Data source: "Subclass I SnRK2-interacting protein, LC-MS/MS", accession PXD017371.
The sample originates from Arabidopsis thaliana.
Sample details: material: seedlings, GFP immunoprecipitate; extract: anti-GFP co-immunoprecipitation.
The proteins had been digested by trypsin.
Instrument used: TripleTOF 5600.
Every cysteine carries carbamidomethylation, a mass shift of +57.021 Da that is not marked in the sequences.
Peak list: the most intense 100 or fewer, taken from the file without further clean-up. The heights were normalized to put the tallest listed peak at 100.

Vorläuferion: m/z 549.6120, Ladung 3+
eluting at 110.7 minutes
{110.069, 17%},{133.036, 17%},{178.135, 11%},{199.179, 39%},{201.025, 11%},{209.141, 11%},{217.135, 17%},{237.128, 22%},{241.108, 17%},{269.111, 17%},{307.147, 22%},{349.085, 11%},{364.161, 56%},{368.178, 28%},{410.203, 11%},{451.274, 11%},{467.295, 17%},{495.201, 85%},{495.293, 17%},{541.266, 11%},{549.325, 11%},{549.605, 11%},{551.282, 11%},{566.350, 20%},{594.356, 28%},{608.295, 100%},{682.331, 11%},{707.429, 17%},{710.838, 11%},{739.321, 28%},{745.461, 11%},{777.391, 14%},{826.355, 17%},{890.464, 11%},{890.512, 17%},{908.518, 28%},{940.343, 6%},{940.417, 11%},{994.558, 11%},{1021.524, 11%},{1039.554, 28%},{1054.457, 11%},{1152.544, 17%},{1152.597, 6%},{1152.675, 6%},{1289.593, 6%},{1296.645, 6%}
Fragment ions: 307.147: y2 +CK; 364.161: y3 +G; 495.201: y4 +M; 608.295: y5 +L; 739.321: y6 +M; 826.355: y7 +S; 940.417: y8 +N; 1152.544: y10 +VI; 1289.593: y11 +H; 710.838: y12++ +M; 594.356: b5; 707.429: b6 +I; 908.518: b8 +NS; 1039.554: b9 +M; 1021.524: b9-H2O; 199.179: a2; 566.350: a5; 368.178: MHV internal; 110.069: imm(H)
Candidate: LIMHVINSMLMGCK
Chance of being right: 0.99
Runners-up: none
Chemical formula: C70H123N19O18S4
Monoisotopic mass: 1645.8176 Da
Mass error: -2.1 ppm
Cleavages seen: 11 of 13
Neutral mass: 1645.814 Da